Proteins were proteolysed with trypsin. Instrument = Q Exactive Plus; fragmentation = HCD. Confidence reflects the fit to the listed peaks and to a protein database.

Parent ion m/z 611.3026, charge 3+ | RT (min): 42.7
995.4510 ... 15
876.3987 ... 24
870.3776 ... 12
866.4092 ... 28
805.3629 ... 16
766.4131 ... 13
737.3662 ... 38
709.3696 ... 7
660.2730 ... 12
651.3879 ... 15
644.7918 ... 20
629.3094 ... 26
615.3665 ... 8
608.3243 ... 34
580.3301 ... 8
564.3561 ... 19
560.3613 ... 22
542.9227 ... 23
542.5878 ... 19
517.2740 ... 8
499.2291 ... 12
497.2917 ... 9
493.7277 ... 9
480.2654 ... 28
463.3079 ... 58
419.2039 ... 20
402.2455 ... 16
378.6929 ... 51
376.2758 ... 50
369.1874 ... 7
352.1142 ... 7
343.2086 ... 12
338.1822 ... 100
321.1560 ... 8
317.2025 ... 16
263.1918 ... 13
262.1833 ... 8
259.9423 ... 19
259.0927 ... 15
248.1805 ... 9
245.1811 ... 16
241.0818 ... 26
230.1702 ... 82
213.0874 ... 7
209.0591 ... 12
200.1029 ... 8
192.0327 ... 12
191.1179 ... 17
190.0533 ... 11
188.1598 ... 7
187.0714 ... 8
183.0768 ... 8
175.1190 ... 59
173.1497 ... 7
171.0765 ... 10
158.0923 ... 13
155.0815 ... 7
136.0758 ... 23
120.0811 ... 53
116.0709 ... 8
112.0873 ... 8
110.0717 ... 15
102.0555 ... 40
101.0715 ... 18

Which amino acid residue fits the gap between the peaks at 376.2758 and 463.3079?
Gap of 87.0321 observed, consistent with residue mass 87.0320 for serine (S).

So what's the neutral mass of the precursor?
The value is 1830.886 Da, the product of (m/z − 1.00728) and 3.

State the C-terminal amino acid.
K, lysine.

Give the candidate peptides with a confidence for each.
1. (tmt)-SYQEEEADSTSK(tmt) (99%)

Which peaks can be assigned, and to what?
y(1) (376.2758) | y(2) (463.3079) | y(3) (564.3561) | y(4) (651.3879) | y(5) (766.4131) | b(1) (317.2025) | b(2) (480.2654) | b(3) (608.3243) | b(4) (737.3662) | b(5) (866.4092) | b(6) (995.4510) | a(3) (580.3301) | a(4) (709.3696) | imm(Q) (101.0715) | imm(E) (102.0555) | imm(Y) (136.0758) | tag ion (230.1702)

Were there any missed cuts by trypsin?
There are none.

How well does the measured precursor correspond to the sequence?
Calculated m/z: 611.3036; error: -1.6 ppm.

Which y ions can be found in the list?
y1, y2, y3, y4 and y5.